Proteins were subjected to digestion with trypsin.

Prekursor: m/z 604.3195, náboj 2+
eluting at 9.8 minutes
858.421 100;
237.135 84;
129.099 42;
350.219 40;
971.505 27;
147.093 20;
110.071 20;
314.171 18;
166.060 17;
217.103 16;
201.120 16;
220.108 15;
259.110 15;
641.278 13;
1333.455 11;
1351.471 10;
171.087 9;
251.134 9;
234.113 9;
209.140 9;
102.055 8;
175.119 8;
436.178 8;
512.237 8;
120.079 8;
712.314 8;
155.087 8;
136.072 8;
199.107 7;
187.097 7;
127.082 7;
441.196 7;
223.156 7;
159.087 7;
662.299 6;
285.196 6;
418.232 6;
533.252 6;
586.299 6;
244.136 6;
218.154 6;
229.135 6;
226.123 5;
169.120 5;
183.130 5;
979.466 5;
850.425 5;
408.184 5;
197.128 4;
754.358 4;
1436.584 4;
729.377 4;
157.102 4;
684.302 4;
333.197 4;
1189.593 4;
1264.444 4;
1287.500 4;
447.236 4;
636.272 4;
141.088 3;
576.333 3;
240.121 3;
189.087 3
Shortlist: {"VHIPVEDAEAK": "99%"}
PTMs: none
Chemical formula: C53H86N14O18
Theoretical neutral mass: 1206.6245 Da
Mass error: -0.0 ppm
Backbone bonds with an ion: 5 of 10
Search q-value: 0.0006
Precursor neutral mass: 1206.624 Da
Stretches of unproven order: V1-H2, P4-V5, A8-K11
Assigned peaks: 102.055 is Imm-E, 110.071 is Imm-H, 197.128 is internal PV, 209.140 is a(2), 237.135 is b(2), 350.219 is b(3), 418.232 is y(4), 441.196 is internal PVED, 512.237 is internal PVEDA, 533.252 is y(5), 641.278 is internal PVEDAE, 662.299 is y(6), 858.421 is y(8), 971.505 is y(9)